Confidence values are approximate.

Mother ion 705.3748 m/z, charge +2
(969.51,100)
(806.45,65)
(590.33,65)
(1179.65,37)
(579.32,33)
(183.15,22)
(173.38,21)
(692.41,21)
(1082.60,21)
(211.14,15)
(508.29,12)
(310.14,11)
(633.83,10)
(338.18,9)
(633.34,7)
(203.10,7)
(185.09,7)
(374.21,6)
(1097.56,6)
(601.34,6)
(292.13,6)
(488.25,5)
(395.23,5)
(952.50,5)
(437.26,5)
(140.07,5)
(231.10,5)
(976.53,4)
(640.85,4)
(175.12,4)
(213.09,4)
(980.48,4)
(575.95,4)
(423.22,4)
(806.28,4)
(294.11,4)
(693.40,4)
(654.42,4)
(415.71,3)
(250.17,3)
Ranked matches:
  ETPLYNLAAVYR [99%]
Explained intensity: 80%
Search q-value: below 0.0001
From protein: ATP-binding protein (FEAC_07720, A0A0D8FVM5)
Position in protein: 106-117
Annotated peaks: {"175.12": "y1 +R", "338.18": "y2 +Y", "437.26": "y3 +V", "508.29": "y4 +A", "579.32": "y5 +A", "692.41": "y6 +L", "806.45": "y7 +N", "969.51": "y8 +Y", "1082.60": "y9 +L", "1179.65": "y10 +P", "590.33": "y10++", "640.85": "y11++ +T", "231.10": "b2 +ET", "213.09": "b2-H2O", "310.14": "b3-H2O", "423.22": "b4-H2O", "203.10": "a2", "183.15": "internal-PL-CO", "211.14": "internal-PL", "374.21": "internal-PLY", "488.25": "internal-PLYN"}

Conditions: The sample material stems from Ferrimicrobium acidiphilum DSM 19497. Experimental condition: strain: DSM 19497; material: cells. Protein cleavage by trypsin. The mass spectrometer used was Orbitrap Fusion, with HCD as the fragmentation method.